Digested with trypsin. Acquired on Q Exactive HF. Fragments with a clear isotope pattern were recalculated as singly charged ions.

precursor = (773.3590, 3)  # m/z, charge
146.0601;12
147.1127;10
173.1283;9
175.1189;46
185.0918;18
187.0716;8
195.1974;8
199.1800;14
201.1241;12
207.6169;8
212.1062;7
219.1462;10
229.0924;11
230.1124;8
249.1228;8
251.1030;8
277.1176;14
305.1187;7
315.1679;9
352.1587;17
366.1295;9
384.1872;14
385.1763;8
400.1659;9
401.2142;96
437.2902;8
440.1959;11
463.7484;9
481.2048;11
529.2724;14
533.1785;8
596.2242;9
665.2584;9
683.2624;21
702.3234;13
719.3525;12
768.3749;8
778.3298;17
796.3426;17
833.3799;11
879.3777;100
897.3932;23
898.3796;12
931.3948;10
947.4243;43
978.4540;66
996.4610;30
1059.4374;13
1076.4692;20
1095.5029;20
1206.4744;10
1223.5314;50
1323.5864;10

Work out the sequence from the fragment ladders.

The neutral mass is 2317.055 Da for the 3+ precursor at m/z 773.3590.

Reading from the C-terminal end, the y series starts at water plus a proton (19.018):
y1 175.1189: +156.1011 = R
y3 401.2142: +226.0953 = possibly E + P
y4 529.2724: +128.0582 = Q
y5 719.3525: +190.0801 = W(+3.99)
y6 833.3799: +114.0274 = N
y7 947.4243: +114.0444 = N
y8 1076.4692: +129.0449 = E
y9 1223.5314: +147.0622 = F
Step from the final y ion to the whole peptide (MH+): 1094.53 = a gap, left open

b series, reading in from the N-terminus, initial value a proton (1.007):
b(n) 352.1587: +351.1514 = a gap, left open
b(n) 481.2048: +129.0461 = E
b(n) 596.2242: +115.0194 = D
b(n) 683.2624: +87.0382 = S
b(n) 796.3426: +113.0802 = L/I
b(n) 897.3932: +101.0506 = T
b(n) 996.4610: +99.0678 = V

Between the cleavages of b 996.4610 and y 1223.5314, by the precursor mass: 99.08 = V

These singly charged ions give only part of the sequence: (351.1514 Da)EDSLTVVFENNW(kyn)Q(226.0953 Da)R. L stands for leucine or isoleucine, which have the same mass.

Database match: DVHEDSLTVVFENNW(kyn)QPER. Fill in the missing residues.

DVH weighs 351.154, for the gap of 351.1514.
PE weighs 226.095, for the gap of 226.0953.
The peptide's calculated mass is 2317.061 Da.

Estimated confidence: strong
Fragment assignments: 175.1189 -> y1, 401.2142 -> y3, 529.2724 -> y4, 719.3525 -> y5, 833.3799 -> y6, 947.4243 -> y7, 1076.4692 -> y8, 1223.5314 -> y9, 352.1587 -> b3, 481.2048 -> b4, 596.2242 -> b5, 683.2624 -> b6, 796.3426 -> b7, 897.3932 -> b8, 996.4610 -> b9, 384.1872 -> y3-NH3, 702.3234 -> y5-NH3, 1059.4374 -> y8-NH3, 665.2584 -> b6-H2O, 778.3298 -> b7-H2O, 879.3777 -> b8-H2O, 440.1959 -> b8-H2O 2+, 978.4540 -> b9-H2O, 173.1283 -> int(SL-CO), 201.1241 -> int(SL), 229.0924 -> int(NN), 249.1228 -> int(FE-CO), 277.1176 -> int(FE)